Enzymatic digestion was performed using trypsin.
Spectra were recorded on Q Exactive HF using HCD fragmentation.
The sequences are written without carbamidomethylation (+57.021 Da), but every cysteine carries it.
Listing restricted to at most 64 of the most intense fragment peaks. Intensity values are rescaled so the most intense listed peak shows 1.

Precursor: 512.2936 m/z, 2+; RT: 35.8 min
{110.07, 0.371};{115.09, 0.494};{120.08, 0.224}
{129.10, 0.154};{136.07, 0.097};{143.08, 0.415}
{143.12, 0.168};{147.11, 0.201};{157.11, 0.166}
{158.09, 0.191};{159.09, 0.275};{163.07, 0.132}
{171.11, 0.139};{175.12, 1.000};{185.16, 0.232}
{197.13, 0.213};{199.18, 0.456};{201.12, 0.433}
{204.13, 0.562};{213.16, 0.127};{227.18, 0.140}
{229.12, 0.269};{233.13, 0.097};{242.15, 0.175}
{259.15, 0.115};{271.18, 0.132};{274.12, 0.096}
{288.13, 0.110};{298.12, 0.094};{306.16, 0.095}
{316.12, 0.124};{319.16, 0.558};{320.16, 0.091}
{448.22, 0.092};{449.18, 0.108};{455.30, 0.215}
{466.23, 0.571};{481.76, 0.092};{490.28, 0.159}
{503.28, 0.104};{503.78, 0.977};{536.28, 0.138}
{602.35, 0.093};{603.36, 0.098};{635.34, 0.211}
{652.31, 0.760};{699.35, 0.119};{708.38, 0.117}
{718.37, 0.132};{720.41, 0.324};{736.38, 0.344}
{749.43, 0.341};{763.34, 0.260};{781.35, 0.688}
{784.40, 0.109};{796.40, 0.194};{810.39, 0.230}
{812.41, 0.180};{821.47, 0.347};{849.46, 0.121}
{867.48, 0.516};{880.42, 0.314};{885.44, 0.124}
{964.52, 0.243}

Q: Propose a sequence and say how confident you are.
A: RFSLMTLR
Match confidence: 99%

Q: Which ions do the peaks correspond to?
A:
* 120.08 = imm. F
* 157.11 = y1-18
* 158.09 = y1-17
* 175.12 = y1
* 271.18 = y2-17
* 503.28 = prec-18^2
* 503.78 = prec-17^2
* 635.34 = b5
* 708.38 = a6
* 718.37 = b6-18
* 720.41 = y6
* 736.38 = b6
* 821.47 = a7
* 849.46 = b7
* 867.48 = y7

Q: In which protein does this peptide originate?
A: unspecific monooxygenase (CYP2C85, A0A3Q1LL00), residues 143 to 150; it is shared, with other genes numbering 6.

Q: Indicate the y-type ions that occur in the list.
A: y1, y6 and y7.